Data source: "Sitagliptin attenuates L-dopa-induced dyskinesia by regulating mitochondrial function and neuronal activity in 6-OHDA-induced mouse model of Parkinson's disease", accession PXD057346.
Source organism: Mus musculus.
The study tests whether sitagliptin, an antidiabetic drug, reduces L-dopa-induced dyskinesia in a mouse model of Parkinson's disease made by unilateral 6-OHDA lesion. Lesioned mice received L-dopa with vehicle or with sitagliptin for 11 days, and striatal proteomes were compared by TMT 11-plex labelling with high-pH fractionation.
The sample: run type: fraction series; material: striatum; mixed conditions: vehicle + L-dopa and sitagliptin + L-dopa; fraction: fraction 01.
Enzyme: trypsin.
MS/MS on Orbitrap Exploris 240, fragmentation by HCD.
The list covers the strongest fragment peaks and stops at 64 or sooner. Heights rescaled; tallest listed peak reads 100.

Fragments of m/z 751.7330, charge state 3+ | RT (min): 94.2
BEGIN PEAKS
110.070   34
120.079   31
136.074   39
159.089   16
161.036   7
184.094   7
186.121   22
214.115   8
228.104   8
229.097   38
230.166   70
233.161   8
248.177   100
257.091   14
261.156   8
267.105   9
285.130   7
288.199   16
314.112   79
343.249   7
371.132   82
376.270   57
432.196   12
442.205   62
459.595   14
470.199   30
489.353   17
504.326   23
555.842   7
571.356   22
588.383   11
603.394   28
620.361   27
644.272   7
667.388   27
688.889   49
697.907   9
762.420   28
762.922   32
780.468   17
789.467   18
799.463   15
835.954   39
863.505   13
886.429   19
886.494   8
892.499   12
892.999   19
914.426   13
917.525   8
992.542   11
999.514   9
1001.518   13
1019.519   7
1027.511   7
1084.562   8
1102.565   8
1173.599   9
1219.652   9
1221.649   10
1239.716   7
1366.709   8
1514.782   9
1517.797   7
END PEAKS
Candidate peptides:
  [TMT6plex]-LLDK[Succinyl]SDTAYQWNLK[TMT6plex]: 90%
Elemental formula: C97[13C]8H163N21[15N]2O31
Monoisotopic mass: 2252.2094 Da
Precursor mass error: -14.3 ppm
Cleavages seen: 12 of 13
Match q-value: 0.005
Source protein: Oligodendrocyte-myelin glycoprotein (Omg, Q63912)
Residues: 113-126
Order not shown by the fragments: L2-D3
Interpreted peaks:
  136.074 immonium Y
  159.089 immonium W
  230.166 tag ion
  343.249 b1
  376.270 y1
  489.353 y2
  571.356 b3
  603.394 y3
  789.467 y4
  799.463 b4
  886.494 b5
  917.525 y5
  1001.518 b6
  1084.562 b7-18
  1102.565 b7
  1173.599 b8